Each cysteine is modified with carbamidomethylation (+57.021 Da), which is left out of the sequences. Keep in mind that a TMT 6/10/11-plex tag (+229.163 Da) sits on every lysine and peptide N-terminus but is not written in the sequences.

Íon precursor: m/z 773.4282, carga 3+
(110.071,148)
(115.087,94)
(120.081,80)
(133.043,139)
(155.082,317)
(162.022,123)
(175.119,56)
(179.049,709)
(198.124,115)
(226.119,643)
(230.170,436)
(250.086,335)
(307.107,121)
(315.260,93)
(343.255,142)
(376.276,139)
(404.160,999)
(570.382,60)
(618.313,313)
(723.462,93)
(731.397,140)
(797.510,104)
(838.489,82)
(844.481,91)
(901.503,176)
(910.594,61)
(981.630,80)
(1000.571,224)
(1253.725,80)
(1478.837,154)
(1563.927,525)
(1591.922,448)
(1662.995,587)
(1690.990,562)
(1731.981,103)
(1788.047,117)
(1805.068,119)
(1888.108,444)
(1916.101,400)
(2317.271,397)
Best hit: LNLIGGLAMACHDSFLK - 85%
Molecular formula: C98[13C]8H174N24[15N]2O27S2
Calculated monoisotopic mass: 2317.2692 Da
Error: -2.8 ppm
Intensity explained: 16%
Backbone bonds with an ion: 8 of 16
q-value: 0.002
Source protein: Protein S100-A11 (S100A11, P31949)
Residues: 81-97
Measured neutral mass: 2317.263 Da
Residues whose order the peaks leave open: N2-L3, I4-G6, M9-H12, S14-L16
Fragment annotation: 110.071: H immonium, 120.081: F immonium, 133.043: C(cam) immonium, 230.170: whole tag, 315.260: a1, 343.255: b1, 376.276: y1, 570.382: b3, 723.462: y4, 797.510: b6, 838.489: y5, 910.594: b7, 981.630: b8

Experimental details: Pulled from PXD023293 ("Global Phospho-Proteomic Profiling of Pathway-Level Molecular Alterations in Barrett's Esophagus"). The sample was prepared from Homo sapiens. Conditions of this sample: material: esophageal biopsy; multiplexed: Barrett's esophagus, paired adjacent normal and non-Barrett's control biopsies. Enzyme used for proteolysis: trypsin. Instrument = Q Exactive HF-X. Charge deconvolution was applied to those fragments whose charge was readable.